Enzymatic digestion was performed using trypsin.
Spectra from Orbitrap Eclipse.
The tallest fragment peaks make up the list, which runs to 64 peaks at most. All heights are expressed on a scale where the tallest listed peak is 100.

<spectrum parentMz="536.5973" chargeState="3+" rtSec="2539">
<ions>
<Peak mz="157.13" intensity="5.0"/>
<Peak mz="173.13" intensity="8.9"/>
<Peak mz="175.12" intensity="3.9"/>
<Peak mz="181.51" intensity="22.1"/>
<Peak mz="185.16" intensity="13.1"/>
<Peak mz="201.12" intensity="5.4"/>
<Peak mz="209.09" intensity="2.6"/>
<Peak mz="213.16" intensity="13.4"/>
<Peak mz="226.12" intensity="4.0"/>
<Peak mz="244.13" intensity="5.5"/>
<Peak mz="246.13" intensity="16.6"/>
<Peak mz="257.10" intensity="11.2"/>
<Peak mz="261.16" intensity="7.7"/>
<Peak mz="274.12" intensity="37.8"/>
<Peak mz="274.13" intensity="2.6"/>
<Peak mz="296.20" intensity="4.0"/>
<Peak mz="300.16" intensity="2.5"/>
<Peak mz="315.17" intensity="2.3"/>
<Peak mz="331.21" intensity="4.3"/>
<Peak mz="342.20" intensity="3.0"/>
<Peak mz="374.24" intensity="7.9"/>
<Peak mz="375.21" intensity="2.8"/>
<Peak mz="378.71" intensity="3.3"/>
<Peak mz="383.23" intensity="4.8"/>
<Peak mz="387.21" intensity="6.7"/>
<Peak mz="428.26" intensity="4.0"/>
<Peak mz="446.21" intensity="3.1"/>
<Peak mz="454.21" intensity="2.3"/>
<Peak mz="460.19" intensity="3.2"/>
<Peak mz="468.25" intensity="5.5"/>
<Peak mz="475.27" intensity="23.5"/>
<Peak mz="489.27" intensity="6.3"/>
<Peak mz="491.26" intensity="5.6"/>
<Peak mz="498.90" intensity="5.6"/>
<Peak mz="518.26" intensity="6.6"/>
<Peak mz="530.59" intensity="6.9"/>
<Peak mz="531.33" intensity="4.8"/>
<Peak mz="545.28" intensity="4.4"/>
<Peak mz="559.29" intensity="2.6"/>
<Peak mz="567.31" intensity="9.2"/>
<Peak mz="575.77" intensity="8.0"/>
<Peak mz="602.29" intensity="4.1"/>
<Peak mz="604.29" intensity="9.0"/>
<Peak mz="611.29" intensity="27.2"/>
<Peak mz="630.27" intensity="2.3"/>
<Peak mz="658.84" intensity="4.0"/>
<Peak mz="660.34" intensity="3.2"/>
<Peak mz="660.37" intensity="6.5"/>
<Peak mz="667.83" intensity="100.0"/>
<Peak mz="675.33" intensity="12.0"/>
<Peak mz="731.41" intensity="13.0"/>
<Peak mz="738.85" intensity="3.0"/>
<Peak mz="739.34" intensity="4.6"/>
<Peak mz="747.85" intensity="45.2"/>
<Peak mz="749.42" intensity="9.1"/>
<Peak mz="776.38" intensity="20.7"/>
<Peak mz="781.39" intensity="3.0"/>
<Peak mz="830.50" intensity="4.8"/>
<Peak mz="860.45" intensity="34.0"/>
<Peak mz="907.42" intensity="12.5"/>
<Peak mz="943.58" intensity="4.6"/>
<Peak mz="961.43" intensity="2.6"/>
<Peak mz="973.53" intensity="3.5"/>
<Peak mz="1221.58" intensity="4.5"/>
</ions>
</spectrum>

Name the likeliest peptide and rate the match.
- LC[+57.0215]LADKMTADDLNK - very strong

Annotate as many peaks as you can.
244.13 (y(2)-NH3), 246.13 (a(2)), 261.16 (y(2)), 274.12 (b(2)), 300.16 (int. LAD), 315.17 (int. ADK), 374.24 (y(3)), 387.21 (b(3)), 446.21 (int. ADKM), 454.21 (y(8)++), 460.19 (int. C[+57.0215]LAD), 489.27 (y(4)), 498.90 (y(13)+++), 518.26 (y(9)++), 530.59 (prec-H2O+++), 575.77 (y(10)++), 602.29 (y(11)-H2O++), 604.29 (y(5)), 611.29 (y(11)++), 667.83 (y(12)++), 675.33 (y(6)), 738.85 (y(13)-H2O++), 739.34 (y(13)-NH3++), 747.85 (y(13)++), 776.38 (y(7)), 907.42 (y(8)), 1221.58 (y(11))